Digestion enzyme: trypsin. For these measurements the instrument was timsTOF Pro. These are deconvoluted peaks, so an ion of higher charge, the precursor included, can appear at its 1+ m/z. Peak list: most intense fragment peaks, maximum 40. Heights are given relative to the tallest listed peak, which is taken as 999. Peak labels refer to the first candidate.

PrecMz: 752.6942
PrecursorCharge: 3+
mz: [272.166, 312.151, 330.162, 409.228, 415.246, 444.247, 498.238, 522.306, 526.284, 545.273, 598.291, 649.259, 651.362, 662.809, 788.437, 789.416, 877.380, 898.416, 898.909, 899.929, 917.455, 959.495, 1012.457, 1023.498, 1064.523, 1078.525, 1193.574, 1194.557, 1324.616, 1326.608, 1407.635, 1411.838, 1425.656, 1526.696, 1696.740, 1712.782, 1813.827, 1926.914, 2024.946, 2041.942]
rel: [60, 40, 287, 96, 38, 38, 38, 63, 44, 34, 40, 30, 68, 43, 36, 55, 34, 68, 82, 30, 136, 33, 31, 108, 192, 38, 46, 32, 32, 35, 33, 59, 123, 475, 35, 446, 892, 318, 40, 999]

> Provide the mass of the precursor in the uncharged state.
2255.061 Da = 3 × (m/z − 1.00728).

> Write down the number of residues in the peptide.
It has 18 residues.

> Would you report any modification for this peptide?
No, there is none to report.

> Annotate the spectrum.
409.228: y3 +HPR | 522.306: y4 +L | 651.362: y5 +E | 917.455: y7 +EH | 1064.523: y8 +F | 1193.574: y9 +E | 1324.616: y10 +M | 662.809: y10++ | 1425.656: y11 +T | 1526.696: y12 +T | 1712.782: y13 +W | 1813.827: y14 +T | 1926.914: y15 +I | 2041.942: y16 +D | 330.162: b3 +TLD | 1407.635: y11-H2O | 898.416: y14-H2O++ | 898.909: y14-NH3++ | 1012.457: y16-H2O++ | 312.151: b3-H2O | 526.284: b5-H2O

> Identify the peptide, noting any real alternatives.
TLDITWTTMEFEHELHPR - 99%

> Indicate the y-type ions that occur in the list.
y3, y4, y5, y7, y8, y9, y10, y11, y12, y13, y14, y15 and y16.

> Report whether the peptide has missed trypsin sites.
Count: 0.

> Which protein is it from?
Dynein axonemal heavy chain 17 (Dnah17, Q69Z23), residues 1409 to 1426.

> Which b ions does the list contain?
b3.